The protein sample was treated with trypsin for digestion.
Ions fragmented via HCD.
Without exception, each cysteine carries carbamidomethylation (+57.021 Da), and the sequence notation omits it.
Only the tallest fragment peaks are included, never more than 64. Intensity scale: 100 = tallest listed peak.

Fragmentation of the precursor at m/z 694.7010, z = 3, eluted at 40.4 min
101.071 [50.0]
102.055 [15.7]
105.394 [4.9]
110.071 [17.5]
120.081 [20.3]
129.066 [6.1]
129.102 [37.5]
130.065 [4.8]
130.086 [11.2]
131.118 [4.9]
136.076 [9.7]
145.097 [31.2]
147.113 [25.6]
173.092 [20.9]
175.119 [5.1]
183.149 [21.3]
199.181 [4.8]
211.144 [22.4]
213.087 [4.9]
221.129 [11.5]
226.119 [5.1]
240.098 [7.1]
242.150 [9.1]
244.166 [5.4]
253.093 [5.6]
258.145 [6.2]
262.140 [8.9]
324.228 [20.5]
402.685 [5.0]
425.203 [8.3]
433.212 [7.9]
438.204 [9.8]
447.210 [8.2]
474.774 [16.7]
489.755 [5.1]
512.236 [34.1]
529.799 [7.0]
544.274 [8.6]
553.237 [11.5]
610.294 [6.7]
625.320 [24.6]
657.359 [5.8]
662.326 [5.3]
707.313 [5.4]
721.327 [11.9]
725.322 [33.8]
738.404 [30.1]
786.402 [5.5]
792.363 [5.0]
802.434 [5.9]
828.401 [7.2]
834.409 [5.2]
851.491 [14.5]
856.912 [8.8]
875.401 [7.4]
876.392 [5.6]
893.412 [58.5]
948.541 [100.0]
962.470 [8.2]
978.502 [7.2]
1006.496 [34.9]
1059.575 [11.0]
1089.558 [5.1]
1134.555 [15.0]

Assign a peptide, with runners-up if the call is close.
TATAQHDPALQPLLISYDK
Conf.: almost certain, 99%

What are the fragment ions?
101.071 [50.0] [immonium Q]
102.055 [15.7] [?]
105.394 [4.9] [?]
110.071 [17.5] [immonium H]
120.081 [20.3] [?]
129.066 [6.1] [?]
129.102 [37.5] [y1-H2O+]
130.065 [4.8] [?]
130.086 [11.2] [y1-NH3+]
131.118 [4.9] [?]
136.076 [9.7] [immonium Y]
145.097 [31.2] [a2+]
147.113 [25.6] [y1+]
173.092 [20.9] [b2+]
175.119 [5.1] [?]
183.149 [21.3] [PL-CO internal]
199.181 [4.8] [?]
211.144 [22.4] [PL internal]
213.087 [4.9] [DP internal]
221.129 [11.5] [?]
226.119 [5.1] [QP internal]
240.098 [7.1] [?]
242.150 [9.1] [LQ internal]
244.166 [5.4] [?]
253.093 [5.6] [HD internal]
258.145 [6.2] [?]
262.140 [8.9] [y2+]
324.228 [20.5] [PLL internal]
402.685 [5.0] [b8-H2O++]
425.203 [8.3] [y3+]
433.212 [7.9] [?]
438.204 [9.8] [b9-H2O++]
447.210 [8.2] [b9++]
474.774 [16.7] [y8++]
489.755 [5.1] [?]
512.236 [34.1] [y4+]
529.799 [7.0] [y9-H2O++]
544.274 [8.6] [?]
553.237 [11.5] [?]
610.294 [6.7] [b6+]
625.320 [24.6] [y5+]
657.359 [5.8] [?]
662.326 [5.3] [?]
707.313 [5.4] [b7-H2O+]
721.327 [11.9] [?]
725.322 [33.8] [b7+]
738.404 [30.1] [y6+]
786.402 [5.5] [?]
792.363 [5.0] [?]
802.434 [5.9] [?]
828.401 [7.2] [?]
834.409 [5.2] [?]
851.491 [14.5] [y7+]
856.912 [8.8] [?]
875.401 [7.4] [b9-H2O+]
876.392 [5.6] [b9-NH3+]
893.412 [58.5] [b9+]
948.541 [100.0] [y8+]
962.470 [8.2] [?]
978.502 [7.2] [a10+]
1006.496 [34.9] [b10+]
1059.575 [11.0] [y9-NH3+]
1089.558 [5.1] [?]
1134.555 [15.0] [b11+]

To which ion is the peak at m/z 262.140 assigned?
m/z 262.140, ion y2+, the last 2 residues (DK), charge 1+.

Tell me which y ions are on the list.
y1, y2, y3, y4, y5, y6, y7 and y8.